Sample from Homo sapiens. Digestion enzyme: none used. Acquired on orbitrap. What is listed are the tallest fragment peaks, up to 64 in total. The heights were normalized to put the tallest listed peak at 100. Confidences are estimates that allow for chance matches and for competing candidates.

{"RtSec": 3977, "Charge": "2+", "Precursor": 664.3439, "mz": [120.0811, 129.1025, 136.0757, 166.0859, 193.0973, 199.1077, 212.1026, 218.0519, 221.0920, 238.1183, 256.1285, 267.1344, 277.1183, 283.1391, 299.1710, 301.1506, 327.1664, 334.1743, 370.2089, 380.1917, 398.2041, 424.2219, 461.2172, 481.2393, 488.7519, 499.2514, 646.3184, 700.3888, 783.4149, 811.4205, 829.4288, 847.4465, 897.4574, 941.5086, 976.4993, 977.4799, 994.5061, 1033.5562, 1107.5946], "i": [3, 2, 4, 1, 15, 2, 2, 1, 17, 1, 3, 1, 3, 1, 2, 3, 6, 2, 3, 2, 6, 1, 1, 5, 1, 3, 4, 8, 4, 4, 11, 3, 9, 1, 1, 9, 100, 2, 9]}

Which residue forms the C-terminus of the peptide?
Phenylalanine, i.e. F.

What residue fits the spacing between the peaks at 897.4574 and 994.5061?
The gap equals 97.0487 and corresponds to proline (P), which has a residue mass of 97.0528.

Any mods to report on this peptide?
No modifications to list.

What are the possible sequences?
GYLPNGRFKEF
Conf.: confident, 99%
Runners-up: none in contention

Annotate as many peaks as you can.
imm(F) (120.0811), imm(Y) (136.0757), y1+ (166.0859), a2+ (193.0973), int(PN) (212.1026), b2+ (221.0920), y2-H2O+ (277.1183), b3+ (334.1743), y8-H2O++ (488.7519), int(PNGRFK) (700.3888), y6+ (783.4149), y7+ (897.4574), y8-H2O+ (976.4993), y8-NH3+ (977.4799), y8+ (994.5061), b9+ (1033.5562), y9+ (1107.5946)

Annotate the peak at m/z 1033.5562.
mz=1033.5562; ion=b9+; description=the first 9 residues (GYLPNGRFK), charge 1+

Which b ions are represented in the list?
b2, b3 and b9.

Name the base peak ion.
The peak at m/z 994.5061 comes from y8+, that is, the last 8 residues (PNGRFKEF), charge 1+.

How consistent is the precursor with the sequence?
The theoretical m/z is 664.3433, which gives an error of +0.9 ppm.